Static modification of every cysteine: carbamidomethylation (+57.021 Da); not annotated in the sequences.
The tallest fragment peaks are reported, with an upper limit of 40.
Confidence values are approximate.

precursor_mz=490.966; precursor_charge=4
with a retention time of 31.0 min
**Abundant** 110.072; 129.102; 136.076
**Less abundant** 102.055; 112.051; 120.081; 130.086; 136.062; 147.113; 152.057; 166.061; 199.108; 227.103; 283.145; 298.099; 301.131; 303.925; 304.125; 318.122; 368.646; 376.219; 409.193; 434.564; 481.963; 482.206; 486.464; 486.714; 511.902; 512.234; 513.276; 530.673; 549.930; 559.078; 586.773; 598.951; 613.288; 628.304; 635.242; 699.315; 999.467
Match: CHAEHTPEEEIDHTGAK
Confidence: secure, 99%
Modifications: only the fixed ones | Elemental formula: C80H121N25O31S | Theoretical neutral mass: 1959.8381 Da | Matched intensity: 53% | Backbone bonds with an ion: 8 of 16 | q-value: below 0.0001 | Organism: Mus musculus | Neutral mass: 1959.835 Da
Peak labels: y1 147.113, y4 376.219, y5 513.276, y6 628.304, y9 999.467, y11 2+ 613.288, y11 3+ 409.193, b2 298.099, b5 635.242, b5 2+ 318.122, b6 2+ 368.646, y1-H2O 129.102, y1-NH3 130.086, prec-H2O 4+ 486.464, prec-NH3 4+ 486.714, internal TP 199.108, internal PE 227.103, imm. E 102.055, imm. H 110.072

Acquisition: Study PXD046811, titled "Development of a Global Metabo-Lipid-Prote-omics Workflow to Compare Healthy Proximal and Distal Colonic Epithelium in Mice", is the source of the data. Biological source: Mus musculus. Recorded for this sample: genotype: wild type; health: healthy. The peptides come from proteins digested with trypsin. Fragment spectra were generated by HCD and measured on Q Exactive HF-X.